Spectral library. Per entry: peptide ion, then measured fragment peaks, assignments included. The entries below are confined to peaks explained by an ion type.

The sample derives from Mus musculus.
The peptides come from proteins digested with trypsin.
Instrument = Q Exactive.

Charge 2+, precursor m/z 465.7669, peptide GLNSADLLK
143.1180 <999> [a2+], 760.4204 <235> [y7+], 171.1128 <191> [b2+], 147.1131 <139> [y1+], 646.3755 <109> [y6+], 260.1974 <105> [y2+], 388.1466 <105> [internal NSAD], 743.3901 <90> [y7-NH3+], 129.1024 <77> [y1-H2O+], 373.2826 <66> [y3+],
488.3056 <64> [y4+], 130.0868 <63> [y1-NH3+], 274.1023 <61> [internal SAD], 559.3450 <52> [y5+], 202.0822 <52> [internal NS], 174.0874 <33> [internal NS-CO], 256.0935 <17> [internal SAD-H2O], 285.1547 <16> [b3+], 371.7090 <15> [y7-H2O++], 742.4104 <15> [y7-H2O+]
How sure: confident, 99%